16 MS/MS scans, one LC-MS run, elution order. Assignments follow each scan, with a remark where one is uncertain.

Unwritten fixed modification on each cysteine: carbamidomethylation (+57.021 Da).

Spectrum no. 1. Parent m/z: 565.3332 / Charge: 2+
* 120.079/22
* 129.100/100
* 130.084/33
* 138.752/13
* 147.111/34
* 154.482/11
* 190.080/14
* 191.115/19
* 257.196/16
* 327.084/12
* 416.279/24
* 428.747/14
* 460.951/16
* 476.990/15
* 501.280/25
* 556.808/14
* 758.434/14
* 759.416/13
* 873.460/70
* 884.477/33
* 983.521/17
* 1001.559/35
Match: KKDAGVDGLVK
Est. probability: 99%
Calculated monoisotopic mass: 1128.6503 Da | Explained intensity: 71% | Bonds covered: 6 of 10 | Measured neutral mass: 1128.652 Da | Stretches of unproven order: A4-D7, G8-L9
Marked peaks:
y1-H2O	129.100
y1-NH3	130.084
y1	147.111
b2	257.196
y4	416.279
y10++	501.280
prec-NH3++	556.808
y8	758.434
y9	873.460
b9	884.477
y10	1001.559

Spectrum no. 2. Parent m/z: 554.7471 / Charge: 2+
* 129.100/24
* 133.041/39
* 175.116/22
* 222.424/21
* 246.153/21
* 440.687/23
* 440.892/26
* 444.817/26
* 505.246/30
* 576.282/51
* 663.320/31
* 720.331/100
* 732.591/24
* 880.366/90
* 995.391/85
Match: IDCGSACVAR
Est. probability: 99%
Calculated monoisotopic mass: 1107.4801 Da | Explained intensity: 80% | Bonds covered: 8 of 9 | Measured neutral mass: 1107.480 Da | Stretches of unproven order: C7-V8
Marked peaks:
C(cam) immonium	133.041
y1	175.116
y2	246.153
y8++	440.687
y4	505.246
y5	576.282
y6	663.320
y7	720.331
y8	880.366
y9	995.391

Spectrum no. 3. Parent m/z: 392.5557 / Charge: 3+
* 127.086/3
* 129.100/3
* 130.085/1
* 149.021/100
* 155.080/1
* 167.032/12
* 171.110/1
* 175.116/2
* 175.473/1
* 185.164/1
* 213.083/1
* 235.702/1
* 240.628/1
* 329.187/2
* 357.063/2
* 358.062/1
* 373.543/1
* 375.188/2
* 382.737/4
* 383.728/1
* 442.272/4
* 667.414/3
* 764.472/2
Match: GPQEPPKLGPR
Est. probability: 90%
Calculated monoisotopic mass: 1174.6459 Da | Explained intensity: 14% | Bonds covered: 7 of 10 | Measured neutral mass: 1174.645 Da | Stretches of unproven order: Q3-E4, P6-K7, G9-P10
Marked peaks:
a2	127.086
b2	155.080
y1	175.116
y3	329.187
y10+++	373.543
y7++	382.737
y4	442.272
y6	667.414
y7	764.472

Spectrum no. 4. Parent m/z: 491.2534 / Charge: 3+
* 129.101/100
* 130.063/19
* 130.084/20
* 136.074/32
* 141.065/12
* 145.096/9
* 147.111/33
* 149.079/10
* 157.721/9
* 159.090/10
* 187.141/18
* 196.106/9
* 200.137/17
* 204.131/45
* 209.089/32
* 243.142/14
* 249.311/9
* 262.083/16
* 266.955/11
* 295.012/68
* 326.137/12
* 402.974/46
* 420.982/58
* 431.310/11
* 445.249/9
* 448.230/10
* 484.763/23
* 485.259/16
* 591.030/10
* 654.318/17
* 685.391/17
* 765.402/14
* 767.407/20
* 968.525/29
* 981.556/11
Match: NKTCPWLRPDGK
Est. probability: 90%
Calculated monoisotopic mass: 1470.7402 Da | Explained intensity: 39% | Bonds covered: 5 of 11 | Measured neutral mass: 1470.738 Da | Stretches of unproven order: N1-K2, T3-C4, P5-W6, L7-D10
Marked peaks:
y1-H2O	129.101
y1-NH3	130.084
y1	147.111
W immonium	159.090
y2	204.131
b2	243.142
y8++	484.763
b11-H2O++	654.318
y6	685.391
y8	968.525

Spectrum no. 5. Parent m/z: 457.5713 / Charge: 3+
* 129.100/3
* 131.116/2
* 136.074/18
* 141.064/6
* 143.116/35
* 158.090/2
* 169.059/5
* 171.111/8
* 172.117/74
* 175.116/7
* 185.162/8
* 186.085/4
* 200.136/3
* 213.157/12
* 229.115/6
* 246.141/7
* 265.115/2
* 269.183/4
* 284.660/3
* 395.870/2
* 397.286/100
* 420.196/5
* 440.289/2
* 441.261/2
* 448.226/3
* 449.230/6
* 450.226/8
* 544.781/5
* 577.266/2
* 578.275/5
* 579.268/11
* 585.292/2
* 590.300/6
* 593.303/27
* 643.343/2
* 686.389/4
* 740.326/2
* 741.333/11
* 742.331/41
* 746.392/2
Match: ANPGREGVGLNMR
Est. probability: 90%
Calculated monoisotopic mass: 1369.6885 Da | Explained intensity: 14% | Bonds covered: 6 of 12 | Measured neutral mass: 1369.692 Da | Stretches of unproven order: A1-N2, G4-E6, G7-V8, G9-L10, N11-M12
Marked peaks:
a2	158.090
b2-NH3	169.059
y1	175.116
b2	186.085
y11+++	395.870
y3	420.196
y10++	544.781
y5	590.300
y11++	593.303
y7	746.392

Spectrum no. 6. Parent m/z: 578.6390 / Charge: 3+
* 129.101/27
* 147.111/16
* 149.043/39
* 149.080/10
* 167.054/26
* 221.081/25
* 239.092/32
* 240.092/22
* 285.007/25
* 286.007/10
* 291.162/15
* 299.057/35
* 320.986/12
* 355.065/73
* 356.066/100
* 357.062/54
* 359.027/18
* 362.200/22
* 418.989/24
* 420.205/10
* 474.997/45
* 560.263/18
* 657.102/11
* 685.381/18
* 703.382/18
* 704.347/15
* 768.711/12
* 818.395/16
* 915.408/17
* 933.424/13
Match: KSISSLSVNNDQVSQK
Est. probability: 90%
Calculated monoisotopic mass: 1732.8955 Da | Explained intensity: 17% | Bonds covered: 4 of 15 | Measured neutral mass: 1732.895 Da | Stretches of unproven order: K1-N9, D11-V13, S14-Q15
Marked peaks:
y1-H2O	129.101
y1	147.111
y3	362.200
b7-H2O	685.381
y6	704.347
y7	818.395
y8-NH3	915.408

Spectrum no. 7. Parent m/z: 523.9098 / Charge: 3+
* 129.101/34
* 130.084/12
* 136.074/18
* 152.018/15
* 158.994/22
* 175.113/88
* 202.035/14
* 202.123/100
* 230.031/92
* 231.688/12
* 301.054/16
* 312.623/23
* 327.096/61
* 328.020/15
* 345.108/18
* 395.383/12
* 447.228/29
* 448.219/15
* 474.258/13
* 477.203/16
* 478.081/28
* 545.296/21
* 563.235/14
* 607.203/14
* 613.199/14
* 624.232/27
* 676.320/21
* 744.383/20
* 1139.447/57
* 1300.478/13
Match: QGYQM(+15.99)MAAQAAQQK
Est. probability: 50%
Also possible: QGYQMM(+15.99)AAQAAQQK 40%
Measured neutral mass: 1568.708 Da
Marked peaks, taking the likeliest candidate:
y1-H2O	129.101
y1-NH3	130.084
Y immonium	136.074
y4	474.258
b4	477.203
y5	545.296
b5	624.232

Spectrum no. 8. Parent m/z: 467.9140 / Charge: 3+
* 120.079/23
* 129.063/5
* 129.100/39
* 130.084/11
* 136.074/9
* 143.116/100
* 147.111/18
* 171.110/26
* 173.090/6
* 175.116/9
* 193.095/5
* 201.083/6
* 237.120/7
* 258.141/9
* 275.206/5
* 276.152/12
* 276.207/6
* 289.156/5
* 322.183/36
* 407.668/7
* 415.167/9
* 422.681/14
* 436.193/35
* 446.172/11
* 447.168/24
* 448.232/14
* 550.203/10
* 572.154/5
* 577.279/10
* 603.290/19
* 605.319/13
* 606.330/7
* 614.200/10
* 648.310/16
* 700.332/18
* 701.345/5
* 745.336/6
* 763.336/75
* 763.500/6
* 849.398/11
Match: KTFIDPPPTEEK
Est. probability: 90%
Calculated monoisotopic mass: 1400.7187 Da | Explained intensity: 16% | Bonds covered: 4 of 11 | Measured neutral mass: 1400.720 Da | Stretches of unproven order: K1-D5, P8-E10
Marked peaks:
F immonium	120.079
y1-NH3	130.084
y1	147.111
y2-H2O	258.141
y2	276.152
y5	603.290
b5	605.319

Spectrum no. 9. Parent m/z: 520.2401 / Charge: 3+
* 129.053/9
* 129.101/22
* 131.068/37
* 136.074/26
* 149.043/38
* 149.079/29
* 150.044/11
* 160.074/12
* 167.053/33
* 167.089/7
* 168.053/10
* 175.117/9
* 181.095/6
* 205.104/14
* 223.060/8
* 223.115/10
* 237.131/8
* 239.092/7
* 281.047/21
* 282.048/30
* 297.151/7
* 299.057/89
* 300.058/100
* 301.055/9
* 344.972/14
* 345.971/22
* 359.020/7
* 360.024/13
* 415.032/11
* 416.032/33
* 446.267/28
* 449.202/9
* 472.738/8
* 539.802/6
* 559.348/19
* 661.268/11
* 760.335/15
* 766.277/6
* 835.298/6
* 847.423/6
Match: KDEDYDSM(+15.99)LGITR
Est. probability: 90%
Calculated monoisotopic mass: 1557.6981 Da | Explained intensity: 12% | Bonds covered: 4 of 12 | Measured neutral mass: 1557.698 Da | Stretches of unproven order: K1-D6, S7-M8, G10-T12
Marked peaks:
Y immonium	136.074
y1	175.117
y4	446.267
y5	559.348
b6	766.277
b7-H2O	835.298

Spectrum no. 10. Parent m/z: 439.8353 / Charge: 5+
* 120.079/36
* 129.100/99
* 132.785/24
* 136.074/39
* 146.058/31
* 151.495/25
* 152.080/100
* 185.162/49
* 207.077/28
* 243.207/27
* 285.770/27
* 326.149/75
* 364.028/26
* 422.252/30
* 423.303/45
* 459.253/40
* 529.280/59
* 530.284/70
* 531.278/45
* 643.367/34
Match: KLVRSQMHSAVSWAPNIDR
Est. probability: 60%
Also possible: other 40%
Measured neutral mass: 2194.140 Da
Marked peaks:
b7++	422.252
y9++	529.280

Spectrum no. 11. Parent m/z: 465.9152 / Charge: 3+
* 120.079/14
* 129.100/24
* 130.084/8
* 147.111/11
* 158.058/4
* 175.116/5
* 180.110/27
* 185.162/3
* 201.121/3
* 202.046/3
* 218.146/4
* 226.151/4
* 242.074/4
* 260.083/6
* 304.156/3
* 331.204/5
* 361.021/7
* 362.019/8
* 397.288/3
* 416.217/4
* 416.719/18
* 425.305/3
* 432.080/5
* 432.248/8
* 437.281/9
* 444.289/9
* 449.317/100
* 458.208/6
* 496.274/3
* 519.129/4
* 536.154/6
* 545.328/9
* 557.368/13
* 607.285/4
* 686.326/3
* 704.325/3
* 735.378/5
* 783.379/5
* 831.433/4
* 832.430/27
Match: KM(+15.99)ELDAFLKER
Est. probability: 90%
Calculated monoisotopic mass: 1394.7228 Da | Explained intensity: 11% | Bonds covered: 5 of 10 | Measured neutral mass: 1394.724 Da | Stretches of unproven order: K1-E3, L4-F7
Marked peaks:
F immonium	120.079
y1	175.116
y2	304.156
y3	432.248
y8++	496.274
y4	545.328

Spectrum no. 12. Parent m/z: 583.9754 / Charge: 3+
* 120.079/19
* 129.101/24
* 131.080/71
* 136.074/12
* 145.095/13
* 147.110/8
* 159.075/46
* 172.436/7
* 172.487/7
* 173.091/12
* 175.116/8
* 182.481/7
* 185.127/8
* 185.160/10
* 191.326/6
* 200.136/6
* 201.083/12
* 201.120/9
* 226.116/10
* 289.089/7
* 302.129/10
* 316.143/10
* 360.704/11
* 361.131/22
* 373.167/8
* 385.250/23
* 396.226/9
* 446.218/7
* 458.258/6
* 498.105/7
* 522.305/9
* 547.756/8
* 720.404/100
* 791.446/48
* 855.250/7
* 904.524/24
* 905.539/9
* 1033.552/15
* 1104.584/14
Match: SASDIATAELAPTHPIR
Est. probability: 99%
Calculated monoisotopic mass: 1748.9057 Da | Explained intensity: 73% | Bonds covered: 10 of 16 | Measured neutral mass: 1748.904 Da | Stretches of unproven order: S1-A2, S3-D4, I5-T7, P12-T13, P15-I16
Marked peaks:
a2	131.080
int AT-CO	145.095
b2	159.075
int AT	173.091
y1	175.116
int IA	185.127
int AE	201.083
int TAE	302.129
int SDI	316.143
y6++	360.704
b4	361.131
int ATAE	373.167
y3	385.250
y7++	396.226
y4	522.305
y6	720.404
y7	791.446
y8	904.524
y9	1033.552
y10	1104.584

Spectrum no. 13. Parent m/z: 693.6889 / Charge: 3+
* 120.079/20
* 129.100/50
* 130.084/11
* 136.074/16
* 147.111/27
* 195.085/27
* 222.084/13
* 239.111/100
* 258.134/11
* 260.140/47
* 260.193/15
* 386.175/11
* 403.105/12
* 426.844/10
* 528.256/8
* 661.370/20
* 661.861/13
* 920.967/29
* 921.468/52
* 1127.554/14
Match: THFEAGDDRAKEYVSLLK
Est. probability: 90%
Calculated monoisotopic mass: 2078.0433 Da | Explained intensity: 69% | Bonds covered: 5 of 17 | Measured neutral mass: 2078.045 Da | Stretches of unproven order: T1-H2, E4-D7, D8-L16
Marked peaks:
F immonium	120.079
y1-H2O	129.100
y1-NH3	130.084
Y immonium	136.074
y1	147.111
b2	239.111
y2	260.193
b3	386.175
y11++	661.370
y16++	920.967
y16++ iso1	921.468

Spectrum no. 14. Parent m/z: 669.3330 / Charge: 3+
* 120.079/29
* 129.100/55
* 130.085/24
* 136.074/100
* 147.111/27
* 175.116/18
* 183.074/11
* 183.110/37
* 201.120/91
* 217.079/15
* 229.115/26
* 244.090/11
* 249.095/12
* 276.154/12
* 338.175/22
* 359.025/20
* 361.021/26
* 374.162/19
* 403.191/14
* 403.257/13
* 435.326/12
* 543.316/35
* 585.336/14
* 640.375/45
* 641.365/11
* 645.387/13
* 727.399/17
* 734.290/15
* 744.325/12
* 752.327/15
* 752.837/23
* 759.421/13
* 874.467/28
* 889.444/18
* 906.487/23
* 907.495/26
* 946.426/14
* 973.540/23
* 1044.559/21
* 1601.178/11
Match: EVYACTTHAVFSPPAISR
Est. probability: 90%
Calculated monoisotopic mass: 2004.9727 Da | Explained intensity: 47% | Bonds covered: 8 of 17 | Measured neutral mass: 2004.977 Da | Stretches of unproven order: E1-V2, Y3-H8, P14-S17
Marked peaks:
F immonium	120.079
Y immonium	136.074
y1	175.116
a2	201.120
b2	229.115
b3-H2O	374.162
y5	543.316
y6	640.375
y7	727.399
y8	874.467
y9	973.540
y10	1044.559

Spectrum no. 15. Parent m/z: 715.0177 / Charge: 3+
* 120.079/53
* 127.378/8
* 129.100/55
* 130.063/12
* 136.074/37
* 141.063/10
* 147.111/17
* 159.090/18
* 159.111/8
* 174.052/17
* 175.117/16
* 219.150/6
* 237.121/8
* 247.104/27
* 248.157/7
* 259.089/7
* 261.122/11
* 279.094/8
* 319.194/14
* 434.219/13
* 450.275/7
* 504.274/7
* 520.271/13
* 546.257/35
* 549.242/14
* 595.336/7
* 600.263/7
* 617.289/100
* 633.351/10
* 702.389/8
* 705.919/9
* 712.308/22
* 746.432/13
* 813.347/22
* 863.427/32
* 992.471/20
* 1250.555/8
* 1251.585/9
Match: IKDYLLM(+15.99)EEEFVANQER
Est. probability: 99%
Calculated monoisotopic mass: 2142.0303 Da | Explained intensity: 53% | Bonds covered: 9 of 16 | Measured neutral mass: 2142.031 Da | Stretches of unproven order: I1-Y4, F11-V12, N14-E16
Marked peaks:
F immonium	120.079
Y immonium	136.074
y1	175.117
int EE	259.089
int LM(+15.99)	261.122
int DY	279.094
b4	520.271
y4	546.257
y5-NH3	600.263
y5	617.289
b5	633.351
b6	746.432
y7	863.427
y8	992.471
y10	1250.555

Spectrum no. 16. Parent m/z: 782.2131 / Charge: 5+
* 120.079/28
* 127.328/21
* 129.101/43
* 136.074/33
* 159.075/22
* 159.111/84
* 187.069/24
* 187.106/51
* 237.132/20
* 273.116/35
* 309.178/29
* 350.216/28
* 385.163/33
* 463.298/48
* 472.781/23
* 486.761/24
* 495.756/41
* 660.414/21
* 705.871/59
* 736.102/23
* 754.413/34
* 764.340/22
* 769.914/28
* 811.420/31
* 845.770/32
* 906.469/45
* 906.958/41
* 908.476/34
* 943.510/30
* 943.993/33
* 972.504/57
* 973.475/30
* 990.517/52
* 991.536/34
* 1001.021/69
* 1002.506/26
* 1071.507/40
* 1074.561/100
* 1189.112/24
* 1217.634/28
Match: VHILPVDDTVEGVTGNLFDAYLKPYFLEAYRPVR
Est. probability: 90%
Calculated monoisotopic mass: 3906.0356 Da | Explained intensity: 51% | Bonds covered: 10 of 33 | Measured neutral mass: 3906.029 Da | Stretches of unproven order: V1-H2, P5-T9, V10-T14, G15-L17, A20-L22, P24-R34
Marked peaks:
F immonium	120.079
Y immonium	136.074
int TG	159.075
int EG	187.069
b2	237.132
int TGN	273.116
b3	350.216
b4	463.298
b9-H2O++	486.761
b9++	495.756
y11++	705.871
y12++	769.914
y20+++	811.420
y15++	943.510
b9-H2O	972.504
b9	990.517
y16++	1001.021
b19-H2O++	1002.506
y17++	1074.561

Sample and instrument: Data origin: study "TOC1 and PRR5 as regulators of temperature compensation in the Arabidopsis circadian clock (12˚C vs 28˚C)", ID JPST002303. The sample was sourced from Arabidopsis thaliana. The peptides come from proteins digested with trypsin. Fragmentation was carried out by HCD, with Orbitrap Exploris 480 as the instrument.